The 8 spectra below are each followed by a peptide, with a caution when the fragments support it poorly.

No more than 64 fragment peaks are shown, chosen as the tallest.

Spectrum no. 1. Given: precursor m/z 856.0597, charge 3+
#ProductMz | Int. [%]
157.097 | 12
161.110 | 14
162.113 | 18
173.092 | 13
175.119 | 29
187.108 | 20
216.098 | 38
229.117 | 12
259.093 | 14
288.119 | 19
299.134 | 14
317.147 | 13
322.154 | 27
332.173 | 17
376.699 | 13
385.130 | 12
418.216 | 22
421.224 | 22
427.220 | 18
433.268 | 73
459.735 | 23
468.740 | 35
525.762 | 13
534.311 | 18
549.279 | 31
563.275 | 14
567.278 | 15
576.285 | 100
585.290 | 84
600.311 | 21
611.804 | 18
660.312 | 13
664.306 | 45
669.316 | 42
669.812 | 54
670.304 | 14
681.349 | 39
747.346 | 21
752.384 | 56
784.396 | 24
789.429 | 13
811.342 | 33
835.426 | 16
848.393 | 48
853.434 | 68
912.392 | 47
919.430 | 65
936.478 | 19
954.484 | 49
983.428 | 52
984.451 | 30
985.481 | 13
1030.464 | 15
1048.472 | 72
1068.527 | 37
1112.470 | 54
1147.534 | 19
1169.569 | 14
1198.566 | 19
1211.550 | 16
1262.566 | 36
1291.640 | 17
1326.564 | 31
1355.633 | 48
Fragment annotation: y1 +R (175.12); y6 (811.34); y7 +T (912.39); y8 +A (983.43); y9 +E (1112.47); y10 +V (1211.55); y11 +D (1326.56); b1 +(itraq8)-Q (433.27); b2 +T (534.31); b3 +M(ox) (681.35); b4 +A (752.38); b5 +T (853.43); b6 +T (954.48); b7 +N (1068.53); b8 +T (1169.57); b10 +AD (1355.63); b5-18 (835.43); b6-18 (936.48); b10-64 (1291.64); TAD internal (288.12); TTN-18 internal (299.13); TTN internal (317.15)
Possible sequences: {"(itraq8)-QTM(ox)ATTNTADVEATMDQVM(diox)R": "tentative, 60%", "(itraq8)-QTM(ox)ATTNTADVEATM(diox)DQVMR": "speculative, 30%"}
The doubt is over which residue is modified.

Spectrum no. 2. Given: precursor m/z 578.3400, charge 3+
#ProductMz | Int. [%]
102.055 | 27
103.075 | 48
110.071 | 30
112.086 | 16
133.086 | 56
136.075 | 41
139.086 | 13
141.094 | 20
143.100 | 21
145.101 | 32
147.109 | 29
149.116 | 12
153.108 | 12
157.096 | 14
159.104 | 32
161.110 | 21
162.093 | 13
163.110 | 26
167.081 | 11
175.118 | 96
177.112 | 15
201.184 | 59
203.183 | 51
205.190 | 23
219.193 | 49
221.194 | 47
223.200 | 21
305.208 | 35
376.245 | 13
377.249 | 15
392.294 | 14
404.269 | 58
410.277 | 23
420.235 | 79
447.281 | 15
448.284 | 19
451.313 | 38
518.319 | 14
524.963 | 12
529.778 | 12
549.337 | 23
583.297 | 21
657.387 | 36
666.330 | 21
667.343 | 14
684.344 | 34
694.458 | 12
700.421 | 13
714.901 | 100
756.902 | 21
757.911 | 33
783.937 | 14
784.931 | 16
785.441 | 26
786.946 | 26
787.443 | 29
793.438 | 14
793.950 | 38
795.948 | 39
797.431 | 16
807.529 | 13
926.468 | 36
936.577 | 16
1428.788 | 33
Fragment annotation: y1 +R (175.12); y3 +SK(itraq8) (694.46); y4 +L (807.53); y4^2 (404.27); y5 +Q(deam) (936.58); y8^2 +YTI (657.39); b1 +(itraq8)-D (420.24); b2 +Y (583.30); b3 +T (684.34); b4 +I (797.43); b5 +Q(deam) (926.47); b3-18 (666.33); imm R-17 (112.09); imm Y (136.08)
Possible sequences: {"(itraq8)-DYTIQ(deam)LSK(itraq8)R": "firm, 99%"}
Error: +0.1 ppm
Protein: 60S ribosomal protein L31 (PTTT1_LOCUS38101, A0A8J9TTG2)
Residues whose order the peaks leave open: S7-K8

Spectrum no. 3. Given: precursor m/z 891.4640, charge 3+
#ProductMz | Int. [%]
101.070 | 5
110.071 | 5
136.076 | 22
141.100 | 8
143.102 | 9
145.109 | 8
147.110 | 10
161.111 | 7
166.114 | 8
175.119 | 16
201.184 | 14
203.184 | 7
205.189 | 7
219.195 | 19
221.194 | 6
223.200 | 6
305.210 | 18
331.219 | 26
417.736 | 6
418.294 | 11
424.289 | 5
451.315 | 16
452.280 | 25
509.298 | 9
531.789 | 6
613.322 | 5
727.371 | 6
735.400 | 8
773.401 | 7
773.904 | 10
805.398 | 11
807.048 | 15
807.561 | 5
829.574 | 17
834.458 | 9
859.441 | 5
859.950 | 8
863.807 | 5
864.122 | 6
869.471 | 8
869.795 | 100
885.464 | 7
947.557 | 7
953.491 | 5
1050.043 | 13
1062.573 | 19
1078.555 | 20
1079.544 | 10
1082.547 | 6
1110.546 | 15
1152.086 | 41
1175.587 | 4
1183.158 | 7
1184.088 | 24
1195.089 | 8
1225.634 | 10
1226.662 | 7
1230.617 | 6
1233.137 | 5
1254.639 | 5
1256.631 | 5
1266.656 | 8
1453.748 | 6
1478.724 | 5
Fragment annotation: y1 +R (175.12); y2 +R (331.22); y2^2 (166.11); y14^2 (805.40); y20^2 (1110.55); b1 +(itraq8)-F (452.28); b2 +G (509.30); b4 +PE (735.40); b5 +V (834.46); b6 +I (947.56); b7 +D (1062.57); b8 +Y (1225.63); b10 +VE (1453.75); y14-64^2 (773.40); y20-64^2 (1078.56); a1 (424.29); precursor-64^3 (869.80); precursor-17^3 (885.46); imm Y (136.08); cleaved tag (305.21); y14-64^2+i (773.90)
Possible sequences: {"(itraq8)-FGPEVIDYVELAGSSIPM(ox)DRR via the M+1 peak": "firm, 99%"}
Protein: Alpha,alpha-trehalose-phosphate synthase (UDP-forming) (PTTT1_LOCUS41635, A0A8J9XAP8)
Residues whose order the peaks leave open: P3-E4, V9-E10, L11-D19

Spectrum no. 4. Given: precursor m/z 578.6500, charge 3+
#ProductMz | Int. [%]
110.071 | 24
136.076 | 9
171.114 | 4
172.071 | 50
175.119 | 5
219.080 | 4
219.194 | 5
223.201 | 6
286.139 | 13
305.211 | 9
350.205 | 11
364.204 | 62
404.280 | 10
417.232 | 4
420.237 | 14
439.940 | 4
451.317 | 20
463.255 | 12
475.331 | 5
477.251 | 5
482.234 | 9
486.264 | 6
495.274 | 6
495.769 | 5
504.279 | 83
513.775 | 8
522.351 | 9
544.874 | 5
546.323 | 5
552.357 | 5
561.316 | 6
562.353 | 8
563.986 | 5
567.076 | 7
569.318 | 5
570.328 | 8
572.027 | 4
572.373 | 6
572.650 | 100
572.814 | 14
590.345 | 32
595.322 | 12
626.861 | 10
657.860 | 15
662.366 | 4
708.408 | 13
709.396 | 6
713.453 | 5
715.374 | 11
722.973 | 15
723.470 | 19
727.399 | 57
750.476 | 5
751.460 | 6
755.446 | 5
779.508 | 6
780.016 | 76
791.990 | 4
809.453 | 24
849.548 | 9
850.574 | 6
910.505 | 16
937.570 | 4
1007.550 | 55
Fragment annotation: y1 +R (175.12); y4 +SGY (482.23); y5 +L (595.32); y6 +I (708.41); y7 +T (809.45); y8 +T (910.51); y9 +P (1007.55); y9^2 (504.28); y10^2 +H (572.81); y12^2 +GI (657.86); b1 +(itraq8)-N(deam) (420.24); b3 +GI (590.35); b4 +H (727.40); b4^2 (364.20); b6^2 +PT (463.26); b7^2 +T (513.78); b8^2 +I (570.33); b9^2 +L (626.86); y9-18^2 (495.27); y9-17^2 (495.77); b4-18 (709.40); b8-18^2 (561.32); a3 (562.35); precursor-18^3 (572.65); GI internal (171.11); imm H (110.07); imm Y (136.08); cleaved tag (305.21)
Possible sequences: {"(itraq8)-N(deam)GIHPTTILSGYR": "firm, 99%"}
Error: -7.7 ppm
Protein: T-complex protein 1 subunit alpha (PTTT1_LOCUS53439, A0A8J9X7J5)
Residues whose order the peaks leave open: G2-I3, S10-Y12

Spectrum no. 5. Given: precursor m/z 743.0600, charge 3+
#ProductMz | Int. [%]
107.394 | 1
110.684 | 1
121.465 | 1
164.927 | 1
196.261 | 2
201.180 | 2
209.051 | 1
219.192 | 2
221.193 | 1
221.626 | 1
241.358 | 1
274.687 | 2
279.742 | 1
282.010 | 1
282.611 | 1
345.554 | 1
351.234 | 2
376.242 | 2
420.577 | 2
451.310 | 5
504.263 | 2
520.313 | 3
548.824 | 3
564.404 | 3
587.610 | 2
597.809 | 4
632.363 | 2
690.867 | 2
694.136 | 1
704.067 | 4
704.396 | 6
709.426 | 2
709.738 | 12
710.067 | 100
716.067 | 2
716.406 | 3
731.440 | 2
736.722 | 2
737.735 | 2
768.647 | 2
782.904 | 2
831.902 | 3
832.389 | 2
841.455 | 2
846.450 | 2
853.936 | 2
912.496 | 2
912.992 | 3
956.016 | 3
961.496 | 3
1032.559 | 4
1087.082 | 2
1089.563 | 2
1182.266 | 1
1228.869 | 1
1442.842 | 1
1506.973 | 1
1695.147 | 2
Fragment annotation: y1 +K(itraq8) (451.31); y2 +I (564.40); y3^2 +H (351.23); y8^2 (597.81); y10^2 +VS (690.87); b4 (632.36); b5 +V (731.44); b6 +D (846.45); b8 +VS (1032.56); b9 +G (1089.56); b14^2 (831.90); y7-98^2 (520.31); y8-98^2 (548.82); y14-98^2 (841.46); b14-98^2 (782.90); precursor-98^3 (710.07); precursor-18^3 (736.72)
Possible sequences: {"(itraq8)-AAGQVDVSGPS(ph)TAHIK(itraq8) via the M+1 peak": "tentative, 60%", "(itraq8)-AAGQVDVSGPST(ph)AHIK(itraq8) via the M+1 peak": "speculative, 30%"}
The doubt is over which residue is modified.
Protein: Signal recognition particle subunit SRP72 (PHATRDRAFT_48508, B7G7I1)

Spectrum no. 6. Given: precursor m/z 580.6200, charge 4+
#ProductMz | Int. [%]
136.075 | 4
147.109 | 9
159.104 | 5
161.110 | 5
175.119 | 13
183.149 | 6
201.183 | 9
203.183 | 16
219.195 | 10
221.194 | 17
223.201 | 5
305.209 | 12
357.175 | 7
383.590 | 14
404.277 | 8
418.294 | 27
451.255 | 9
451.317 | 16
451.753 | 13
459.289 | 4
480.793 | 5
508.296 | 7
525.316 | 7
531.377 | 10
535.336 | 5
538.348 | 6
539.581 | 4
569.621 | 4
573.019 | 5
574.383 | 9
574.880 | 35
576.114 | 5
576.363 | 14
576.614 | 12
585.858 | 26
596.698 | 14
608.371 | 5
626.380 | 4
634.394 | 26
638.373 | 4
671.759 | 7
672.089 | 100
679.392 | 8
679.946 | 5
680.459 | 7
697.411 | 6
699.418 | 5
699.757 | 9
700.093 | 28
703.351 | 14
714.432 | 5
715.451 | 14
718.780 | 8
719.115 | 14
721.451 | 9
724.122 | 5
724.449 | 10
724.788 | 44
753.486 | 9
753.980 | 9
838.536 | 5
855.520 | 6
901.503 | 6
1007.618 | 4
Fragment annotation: y1 +R (175.12); y6 (714.43); y8^2 +FV (480.79); y10^2 +PI (585.86); y12^3 +NK(itraq8) (573.02); y13^3 +A (596.70); y14^3 +I (634.39); b1 +(itraq8)-L (418.29); b2 +I (531.38); b5^2 +ANK(itraq8) (574.88); b7^2 +PI (679.95); b8^2 +F (753.49); b10^2 +VA (838.54); b14^3 (715.45); y6-17 (697.41); precursor-17^4 (576.11); cleaved tag (305.21); precursor-17^4+i (576.36); precursor-17^4+2i (576.61)
Possible sequences: {"(itraq8)-LIANK(itraq8)PIFVALAQRR via the M+1 peak": "firm, 99%"}
Protein: Polyadenylate-binding protein (PHATRDRAFT_23959, B7GDQ3)
Residues whose order the peaks leave open: N4-K5, P6-I7, L11-R14

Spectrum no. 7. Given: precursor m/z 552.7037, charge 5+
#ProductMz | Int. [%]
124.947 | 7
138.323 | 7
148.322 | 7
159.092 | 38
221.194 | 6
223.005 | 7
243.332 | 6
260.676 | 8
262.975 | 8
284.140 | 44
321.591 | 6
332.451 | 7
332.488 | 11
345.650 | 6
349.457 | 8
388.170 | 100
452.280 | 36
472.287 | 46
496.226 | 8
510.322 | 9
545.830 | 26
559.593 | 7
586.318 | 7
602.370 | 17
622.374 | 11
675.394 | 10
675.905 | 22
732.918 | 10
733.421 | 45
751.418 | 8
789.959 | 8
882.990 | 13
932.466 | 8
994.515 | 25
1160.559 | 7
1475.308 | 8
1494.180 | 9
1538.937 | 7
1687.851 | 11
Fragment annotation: y4 (472.29); y7^2 +AK(itraq8)D (545.83); y8^2 +L (602.37); y9^2 +F (675.91); y10^2 +D (733.42); y11^2 +I (789.96); y12^2 +W (882.99); b1 +(itraq8)-F (452.28); b6 (994.52); imm W (159.09)
Possible sequences: {"(itraq8)-FVAENEWIDFLAK(itraq8)DPSIR via the M+1 peak": "firm, 98%"}
Protein: phosphoserine transaminase (PTTT1_LOCUS269, A0A8J9WZU8)
Residues whose order the peaks leave open: V2-E6, A12-D14, P15-R18

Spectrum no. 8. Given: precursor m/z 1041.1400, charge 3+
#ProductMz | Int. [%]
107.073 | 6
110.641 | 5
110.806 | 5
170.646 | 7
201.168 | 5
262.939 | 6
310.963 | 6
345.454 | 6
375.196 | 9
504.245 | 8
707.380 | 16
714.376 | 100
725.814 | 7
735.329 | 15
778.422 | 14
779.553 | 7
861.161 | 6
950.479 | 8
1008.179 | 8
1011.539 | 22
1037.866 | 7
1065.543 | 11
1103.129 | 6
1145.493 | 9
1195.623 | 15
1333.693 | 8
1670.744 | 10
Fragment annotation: y3 +AER (375.20); y4 +E (504.25); y6 +PI (714.38); y9 +PSI (1011.54); y11 +PS (1195.62); b4 (707.38); b5 +A (778.42); b8 +TAD (1065.54); b13 (1670.74)
Possible sequences: {"(itraq8)-DSTVATADEQM(ox)SNSS(ph)PSPSIPIEAER via the M+2 peak": "fair, 70%", "(itraq8)-DSTVATADEQM(ox)SNS(ph)SPSPSIPIEAER via the M+2 peak": "speculative, 10%", "(itraq8)-DSTVATADEQM(ox)S(ph)NSSPSPSIPIEAER via the M+2 peak": "speculative, 5%", "another sequence or form": "speculative, 15%"}
The doubt is over which residue is modified.
Protein: Strictosidine synthase conserved region domain-containing protein (PHATRDRAFT_44479, B7FU94)

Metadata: In terms of species, the sample is from Phaeodactylum tricornutum. The proteins underwent trypsin digestion. Acquired on LTQ Orbitrap Velos.